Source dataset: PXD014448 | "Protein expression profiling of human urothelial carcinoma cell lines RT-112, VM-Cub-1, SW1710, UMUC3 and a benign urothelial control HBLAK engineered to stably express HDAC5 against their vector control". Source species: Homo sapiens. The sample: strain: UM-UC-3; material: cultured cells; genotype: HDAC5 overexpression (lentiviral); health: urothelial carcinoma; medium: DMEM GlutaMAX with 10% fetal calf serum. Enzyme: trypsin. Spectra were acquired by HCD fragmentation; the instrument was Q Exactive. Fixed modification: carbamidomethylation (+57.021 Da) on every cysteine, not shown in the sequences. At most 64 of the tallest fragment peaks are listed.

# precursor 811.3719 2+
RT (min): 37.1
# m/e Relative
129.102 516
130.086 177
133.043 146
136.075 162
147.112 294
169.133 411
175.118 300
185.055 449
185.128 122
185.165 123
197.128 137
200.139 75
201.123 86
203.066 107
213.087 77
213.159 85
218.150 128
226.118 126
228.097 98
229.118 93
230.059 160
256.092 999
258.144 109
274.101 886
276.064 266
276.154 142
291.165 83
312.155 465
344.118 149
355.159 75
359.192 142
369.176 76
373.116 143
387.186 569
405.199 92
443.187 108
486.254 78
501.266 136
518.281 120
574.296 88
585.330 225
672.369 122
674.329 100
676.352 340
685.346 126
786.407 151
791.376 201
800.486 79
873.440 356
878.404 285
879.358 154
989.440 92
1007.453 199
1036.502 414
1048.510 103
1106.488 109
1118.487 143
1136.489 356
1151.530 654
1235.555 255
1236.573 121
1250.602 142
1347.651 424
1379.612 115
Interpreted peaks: 129.102 y1-H2O, 130.086 y1-NH3, 147.112 y1, 185.055 b2-H2O, 185.128 int AL, 185.165 int LV-CO, 201.123 int VE-CO, 203.066 b2, 213.159 int LV, 229.118 int VE, 256.092 b3-H2O, 258.144 y2-H2O, 274.101 b3, 276.154 y2, 359.192 a4, 369.176 b4-H2O, 387.186 b4, 405.199 y3, 486.254 b5, 518.281 y4, 676.352 y6, 791.376 y7, 878.404 y8, 989.440 y9-H2O, 1007.453 y9, 1118.487 y10-H2O, 1136.489 y10, 1235.555 y11
Best match: DSALVEESN[Deamidated]GTLEEK
Match confidence: near certain
Not ruled out: none
PTMs: deamidation on N9; Theoretical neutral mass: 1620.7366 Da; Bond coverage: 12 of 14; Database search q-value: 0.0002; Protein match: tRNA (adenine(58)-N(1))-methyltransferase non-catalytic subunit TRM6 (TRMT6, Q9UJA5); Location: 281-295; Taxon: Homo sapiens; Measured neutral mass: 1620.729 Da; Order not shown by the fragments: D1-S2, G10-T11